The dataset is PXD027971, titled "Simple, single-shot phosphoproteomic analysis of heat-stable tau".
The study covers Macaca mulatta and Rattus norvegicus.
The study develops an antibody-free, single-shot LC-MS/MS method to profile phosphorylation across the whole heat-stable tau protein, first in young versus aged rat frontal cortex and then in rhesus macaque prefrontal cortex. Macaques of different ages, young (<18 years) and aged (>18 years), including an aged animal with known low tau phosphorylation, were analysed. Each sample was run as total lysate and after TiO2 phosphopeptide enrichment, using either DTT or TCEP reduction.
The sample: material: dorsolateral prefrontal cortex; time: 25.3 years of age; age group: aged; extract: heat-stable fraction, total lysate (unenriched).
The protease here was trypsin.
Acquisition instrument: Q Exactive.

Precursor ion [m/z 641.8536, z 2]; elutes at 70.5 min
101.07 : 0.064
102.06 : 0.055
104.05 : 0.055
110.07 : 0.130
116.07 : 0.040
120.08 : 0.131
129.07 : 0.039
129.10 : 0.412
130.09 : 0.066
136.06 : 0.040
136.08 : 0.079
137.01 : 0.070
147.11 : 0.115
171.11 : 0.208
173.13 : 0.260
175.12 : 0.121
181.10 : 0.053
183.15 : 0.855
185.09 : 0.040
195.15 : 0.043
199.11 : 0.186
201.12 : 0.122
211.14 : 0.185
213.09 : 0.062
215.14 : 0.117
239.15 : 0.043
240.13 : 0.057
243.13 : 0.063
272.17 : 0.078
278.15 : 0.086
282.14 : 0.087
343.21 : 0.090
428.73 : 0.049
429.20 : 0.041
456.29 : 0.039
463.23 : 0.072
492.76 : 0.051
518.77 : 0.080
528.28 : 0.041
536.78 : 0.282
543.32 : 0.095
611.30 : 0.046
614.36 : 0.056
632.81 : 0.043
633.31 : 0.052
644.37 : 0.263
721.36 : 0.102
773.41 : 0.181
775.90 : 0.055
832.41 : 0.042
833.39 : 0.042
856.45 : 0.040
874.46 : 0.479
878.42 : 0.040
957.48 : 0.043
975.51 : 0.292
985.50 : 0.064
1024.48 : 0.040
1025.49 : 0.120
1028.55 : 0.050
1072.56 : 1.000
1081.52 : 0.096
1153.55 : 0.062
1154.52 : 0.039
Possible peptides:
#1 PIPTTETSIAPR, high
Modifications: none
Matched intensity: 62%
Backbone bonds with an ion: 10 of 11
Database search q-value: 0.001
Measured neutral mass: 1281.693 Da
Peptide ends: one end was not made by the enzyme
Fragment annotation: 1072.56: y10, 183.15: a2, 874.46: y8, 975.51: y9, 536.78: y10²⁺, 644.37: y6, 173.13: internal-SI-CO, 171.11: internal-PT-CO, 199.11: internal-PT, 211.14: b2, 773.41: y7, 201.12: internal-SI, 175.12: y1, 543.32: y5, 343.21: y3, 272.17: y2, 102.06: immonium E, 181.10: internal-PT-H2O, 428.73: y8-H2O²⁺, 429.20: internal-PTTE, 856.45: y8-H2O, 456.29: y4